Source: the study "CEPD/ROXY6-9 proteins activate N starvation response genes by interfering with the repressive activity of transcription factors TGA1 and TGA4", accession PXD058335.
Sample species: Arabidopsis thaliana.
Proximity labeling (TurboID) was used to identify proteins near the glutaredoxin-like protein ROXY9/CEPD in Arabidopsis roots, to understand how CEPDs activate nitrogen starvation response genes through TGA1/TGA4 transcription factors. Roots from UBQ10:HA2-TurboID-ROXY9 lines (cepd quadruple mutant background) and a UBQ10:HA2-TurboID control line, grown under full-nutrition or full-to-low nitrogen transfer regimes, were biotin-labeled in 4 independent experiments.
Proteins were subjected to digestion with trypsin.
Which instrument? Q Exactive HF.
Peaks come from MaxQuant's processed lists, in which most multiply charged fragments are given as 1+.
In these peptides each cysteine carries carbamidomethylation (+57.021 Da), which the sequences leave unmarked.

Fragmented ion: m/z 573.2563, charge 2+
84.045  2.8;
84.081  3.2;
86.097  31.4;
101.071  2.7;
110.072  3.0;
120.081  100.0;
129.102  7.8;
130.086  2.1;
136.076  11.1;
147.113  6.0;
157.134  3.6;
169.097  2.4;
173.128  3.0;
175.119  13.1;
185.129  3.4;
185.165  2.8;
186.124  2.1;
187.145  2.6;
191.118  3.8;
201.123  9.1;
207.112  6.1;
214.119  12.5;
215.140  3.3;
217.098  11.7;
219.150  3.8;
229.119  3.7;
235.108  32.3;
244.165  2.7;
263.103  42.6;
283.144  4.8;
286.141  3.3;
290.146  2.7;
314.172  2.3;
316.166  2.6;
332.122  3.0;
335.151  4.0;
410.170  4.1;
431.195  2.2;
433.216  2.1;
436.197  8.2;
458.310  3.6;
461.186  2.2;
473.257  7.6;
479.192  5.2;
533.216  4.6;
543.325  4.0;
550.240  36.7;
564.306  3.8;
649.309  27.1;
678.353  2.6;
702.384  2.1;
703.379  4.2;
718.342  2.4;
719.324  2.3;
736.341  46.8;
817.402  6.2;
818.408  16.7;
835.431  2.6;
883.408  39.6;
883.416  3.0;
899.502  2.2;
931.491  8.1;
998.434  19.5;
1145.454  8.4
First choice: FDFSVNTCR 0.99
Molecular formula: C49H72N14O16S; Monoisotopic mass: 1144.4971 Da; Precursor neutral mass: 1144.498 Da
Assigned peaks:
120.081	imm F
175.119	y1+
186.124	internal-VN-CO
214.119	internal-VN
235.108	a2+
263.103	b2+
335.151	y2+
410.170	b3+
436.197	y3+
479.192	b4-H2O+
533.216	y4-NH3+
550.240	y4+
649.309	y5+
736.341	y6+
883.408	y7+
998.434	y8+